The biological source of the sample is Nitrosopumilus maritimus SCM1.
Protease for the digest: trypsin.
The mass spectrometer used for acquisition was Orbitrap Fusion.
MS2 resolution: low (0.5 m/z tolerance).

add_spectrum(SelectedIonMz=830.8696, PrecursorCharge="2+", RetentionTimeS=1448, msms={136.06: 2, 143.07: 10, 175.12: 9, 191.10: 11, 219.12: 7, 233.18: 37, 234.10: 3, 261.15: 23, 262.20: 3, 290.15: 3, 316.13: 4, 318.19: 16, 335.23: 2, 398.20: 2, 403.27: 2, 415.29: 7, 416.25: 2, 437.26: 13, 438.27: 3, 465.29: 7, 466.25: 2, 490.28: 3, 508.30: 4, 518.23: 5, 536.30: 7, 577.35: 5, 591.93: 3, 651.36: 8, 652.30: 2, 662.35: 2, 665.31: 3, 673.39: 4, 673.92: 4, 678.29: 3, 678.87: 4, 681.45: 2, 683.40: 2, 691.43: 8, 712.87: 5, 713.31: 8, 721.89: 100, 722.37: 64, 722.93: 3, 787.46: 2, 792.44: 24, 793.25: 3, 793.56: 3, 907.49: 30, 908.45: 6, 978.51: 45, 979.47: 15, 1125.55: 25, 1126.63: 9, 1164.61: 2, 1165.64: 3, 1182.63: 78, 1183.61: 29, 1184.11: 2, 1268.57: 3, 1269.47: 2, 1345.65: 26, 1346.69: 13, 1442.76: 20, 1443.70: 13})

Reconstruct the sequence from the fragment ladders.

Converting the precursor at m/z 830.8696 (2+) to neutral mass gives 1659.725 Da.

y ions in order from the C-terminus, measured from water plus a proton (19.018):
y1 175.12: +156.10 = R
y2 290.15: +115.03 = D
y3 403.27: +113.12 = L/I
y4 490.28: +87.01 = S
y5 577.35: +87.07 = S
y6 691.43: +114.08 = N
y7 792.44: +101.01 = T
y8 907.49: +115.05 = D
y9 978.51: +71.02 = A
y10 1125.55: +147.04 = F
y11 1182.63: +57.08 = G
y12 1345.65: +163.02 = Y
y13 1442.76: +97.11 = P
MH+ exceeds the last y ion by 217.97, corresponding to maybe A + F, or A + M(+15.99), or M + S; order not shown

b ladder (N-terminus first), start = proton (1.007):
b2 219.12: +218.11 = maybe A + F, or A + M(+15.99), or M + S; order not shown
b3 316.13: +97.01 = P
b5 536.30: +220.17 = maybe G + Y; order not shown
b6 683.40: +147.10 = F

From these steps alone: [218.11]PYGFADTNSSLDR. L stands for leucine or isoleucine, which have the same mass.

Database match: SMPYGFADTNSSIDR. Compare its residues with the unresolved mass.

218.11: SM, 218.073 by calculation
The whole peptide comes to 1659.720 Da, against 1659.725 measured.

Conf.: 99%
Fragment assignments: y1 = 175.12 | y2 = 290.15 | y3 = 403.27 | y4 = 490.28 | y5 = 577.35 | y6 = 691.43 | y7 = 792.44 | y8 = 907.49 | y9 = 978.51 | y10 = 1125.55 | y11 = 1182.63 | y11++ = 591.93 | y12 = 1345.65 | y13 = 1442.76 | y13++ = 721.89 | b2 = 219.12 | b3 = 316.13 | b5 = 536.30 | b6 = 683.40 | y11-H2O = 1164.61 | y11-NH3 = 1165.64 | y13-H2O++ = 712.87 | b5-H2O = 518.23 | b6-H2O = 665.31 | a2 = 191.10 | a5 = 508.30 | immonium Y = 136.06 | y7 isotope = 793.25 | y8 isotope = 908.45 | y9 isotope = 979.47 | y10 isotope = 1126.63 | y11 isotope = 1183.61 | y12 isotope = 1346.69 | y13 isotope = 1443.70